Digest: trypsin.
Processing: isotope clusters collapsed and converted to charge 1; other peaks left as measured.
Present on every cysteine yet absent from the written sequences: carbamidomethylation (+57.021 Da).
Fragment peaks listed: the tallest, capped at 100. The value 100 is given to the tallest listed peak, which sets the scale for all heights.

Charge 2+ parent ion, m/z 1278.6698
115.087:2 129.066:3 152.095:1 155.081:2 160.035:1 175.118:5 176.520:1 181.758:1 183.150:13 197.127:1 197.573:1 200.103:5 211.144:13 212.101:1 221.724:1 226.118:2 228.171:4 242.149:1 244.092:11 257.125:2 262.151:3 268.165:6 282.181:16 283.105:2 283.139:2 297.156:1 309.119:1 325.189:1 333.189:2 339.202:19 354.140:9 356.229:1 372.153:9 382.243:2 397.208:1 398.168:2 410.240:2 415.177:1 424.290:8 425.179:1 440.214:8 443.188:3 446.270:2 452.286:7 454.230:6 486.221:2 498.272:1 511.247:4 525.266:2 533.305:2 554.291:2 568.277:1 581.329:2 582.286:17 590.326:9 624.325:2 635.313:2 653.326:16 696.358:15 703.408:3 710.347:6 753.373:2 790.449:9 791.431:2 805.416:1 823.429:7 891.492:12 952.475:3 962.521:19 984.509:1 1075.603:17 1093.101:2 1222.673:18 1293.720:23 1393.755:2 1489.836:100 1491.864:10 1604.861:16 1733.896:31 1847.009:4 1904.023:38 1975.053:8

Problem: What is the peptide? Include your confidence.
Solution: GAAGDPLAGIEDPVAFLATSLGSLASR
ID confidence: high, 99%

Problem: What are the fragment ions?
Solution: 129.07 b2+, 175.12 y1+, 183.15 int(PL-CO), 197.13 int(PV), 200.10 b3+, 211.14 int(PL), 242.15 int(LAG), 244.09 int(AGD), 257.13 b4+, 262.15 y2+, 268.17 int(PVA), 282.18 int(PLA), 333.19 y3+, 339.20 int(PLAG), 354.14 b5-H2O+, 372.15 b5+, 397.21 int(DPLA), 446.27 y4+, 452.29 int(PLAGI), 533.31 y5+, 554.29 a7+, 581.33 int(PLAGIE), 582.29 b7+, 590.33 y6+, 635.31 b8-H2O+, 653.33 b8+, 703.41 y7+, 710.35 b9+, 790.45 y8+, 805.42 b10-H2O+, 823.43 b10+, 891.49 y9+, 952.48 b11+, 962.52 y10+, 1075.60 y11+, 1093.10 y22++, 1222.67 y12+, 1293.72 y13+, 1489.84 y15+, 1604.86 y16+, 1733.90 y17+, 1847.01 y18+, 1904.02 y19+, 1975.05 y20+

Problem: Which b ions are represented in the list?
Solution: b2, b3, b4, b5, b7, b8, b9, b10 and b11.

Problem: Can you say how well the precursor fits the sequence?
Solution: The m/z calculates to 1278.6688, so the error is +0.7 ppm.